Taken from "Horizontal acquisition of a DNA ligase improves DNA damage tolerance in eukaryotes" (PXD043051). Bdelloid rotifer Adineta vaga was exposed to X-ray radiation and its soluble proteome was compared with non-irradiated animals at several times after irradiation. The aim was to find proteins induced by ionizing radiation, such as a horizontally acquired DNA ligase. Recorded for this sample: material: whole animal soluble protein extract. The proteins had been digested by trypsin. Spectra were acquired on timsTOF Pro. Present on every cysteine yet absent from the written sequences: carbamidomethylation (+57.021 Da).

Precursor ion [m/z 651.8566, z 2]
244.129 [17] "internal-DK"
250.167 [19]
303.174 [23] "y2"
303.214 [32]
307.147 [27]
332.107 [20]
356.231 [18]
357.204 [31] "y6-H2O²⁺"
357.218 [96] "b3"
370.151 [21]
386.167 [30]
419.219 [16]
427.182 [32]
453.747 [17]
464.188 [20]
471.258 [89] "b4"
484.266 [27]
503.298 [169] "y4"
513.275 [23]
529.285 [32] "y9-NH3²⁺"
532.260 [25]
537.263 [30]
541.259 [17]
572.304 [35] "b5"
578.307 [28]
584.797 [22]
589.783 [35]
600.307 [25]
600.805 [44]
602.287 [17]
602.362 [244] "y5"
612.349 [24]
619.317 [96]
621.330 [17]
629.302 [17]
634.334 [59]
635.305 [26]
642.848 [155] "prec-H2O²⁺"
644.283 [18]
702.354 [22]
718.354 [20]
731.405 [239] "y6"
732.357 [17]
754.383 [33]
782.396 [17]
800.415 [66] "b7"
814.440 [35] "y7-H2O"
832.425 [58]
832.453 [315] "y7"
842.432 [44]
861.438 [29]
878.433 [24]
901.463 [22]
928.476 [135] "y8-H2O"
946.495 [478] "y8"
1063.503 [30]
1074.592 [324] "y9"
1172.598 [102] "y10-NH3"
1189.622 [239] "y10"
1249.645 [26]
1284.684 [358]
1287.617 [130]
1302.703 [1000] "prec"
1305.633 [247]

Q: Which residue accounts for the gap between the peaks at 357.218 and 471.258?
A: The gap comes to 114.040. The residue that fits is asparagine (N), residue mass 114.043.

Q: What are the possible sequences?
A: LDKNTEVSLQR (confidence 0.99)

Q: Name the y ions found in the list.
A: y2, y4, y5, y6, y7, y8, y9 and y10.

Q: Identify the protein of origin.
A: KRR1 small subunit processome component (EDS130_LOCUS21425, A0A816EI65, Adineta ricciae), residues 291 to 301.